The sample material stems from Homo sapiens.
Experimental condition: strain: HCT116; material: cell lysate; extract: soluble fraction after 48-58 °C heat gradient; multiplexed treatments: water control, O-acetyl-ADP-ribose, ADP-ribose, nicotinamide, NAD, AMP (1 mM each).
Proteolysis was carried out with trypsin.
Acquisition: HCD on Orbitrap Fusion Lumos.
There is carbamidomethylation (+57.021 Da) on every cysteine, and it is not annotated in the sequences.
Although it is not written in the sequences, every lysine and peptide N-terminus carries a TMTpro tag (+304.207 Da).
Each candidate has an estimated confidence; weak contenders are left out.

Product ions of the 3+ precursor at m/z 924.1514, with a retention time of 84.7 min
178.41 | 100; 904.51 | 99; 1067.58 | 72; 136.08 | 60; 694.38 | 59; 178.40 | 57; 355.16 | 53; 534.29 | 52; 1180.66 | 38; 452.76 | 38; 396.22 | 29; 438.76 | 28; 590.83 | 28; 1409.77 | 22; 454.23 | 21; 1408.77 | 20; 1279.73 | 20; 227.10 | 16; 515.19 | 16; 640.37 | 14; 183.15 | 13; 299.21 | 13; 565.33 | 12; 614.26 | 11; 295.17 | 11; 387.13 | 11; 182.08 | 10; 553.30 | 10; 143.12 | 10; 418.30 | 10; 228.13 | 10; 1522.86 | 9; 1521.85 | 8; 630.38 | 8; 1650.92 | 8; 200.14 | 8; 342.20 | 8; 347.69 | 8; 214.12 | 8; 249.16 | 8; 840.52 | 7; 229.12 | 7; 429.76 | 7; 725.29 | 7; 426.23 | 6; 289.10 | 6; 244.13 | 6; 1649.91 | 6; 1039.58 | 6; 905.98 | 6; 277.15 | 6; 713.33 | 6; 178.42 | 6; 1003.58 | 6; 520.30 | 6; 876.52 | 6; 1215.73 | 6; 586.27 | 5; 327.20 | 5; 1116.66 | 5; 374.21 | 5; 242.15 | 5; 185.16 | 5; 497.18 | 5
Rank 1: LM[Oxidation]EPIYLVEIQCPEQVVGGIY
Estimated confidence: 99%
Modifications: oxidation on M2
Molecular formula: C120[13C]7H201N25[15N]2O37S2
Matched intensity: 56%
Bond coverage: 12 of 20
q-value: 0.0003
Protein: Elongation factor 2 (EEF2, P13639)
Protein's organism: Homo sapiens
Neutral mass: 2769.432 Da
Specificity: one end was not made by the enzyme
Order not fixed by the main ion series: P4-I5, C12-G19
Fragment assignments:
* 904.51 = b5+
* 1067.58 = b6+
* 136.08 = imm(Y)
* 694.38 = b3+
* 355.16 = int. PEQ
* 1180.66 = b7+
* 1409.77 = b9+ isotope
* 454.23 = int. PEQV
* 1408.77 = b9+
* 1279.73 = b8+
* 515.19 = int. QCPE
* 565.33 = b2+
* 295.17 = y2+
* 387.13 = int. CPE
* 182.08 = y1+
* 553.30 = int. PEQVV
* 418.30 = b1+
* 228.13 = int. GGI
* 1522.86 = b10+ isotope
* 1521.85 = b10+
* 630.38 = b3-CH4SO+
* 1650.92 = b11+ isotope
* 342.20 = int. LVE
* 214.12 = int. VGG
* 840.52 = b5-CH4SO+
* 1649.91 = b11+
* 1039.58 = a6+
* 277.15 = y2-H2O+
* 1003.58 = b6-CH4SO+
* 876.52 = a5+
* 1215.73 = b8-CH4SO+
* 327.20 = int. QVV
* 1116.66 = b7-CH4SO+
* 374.21 = int. PIY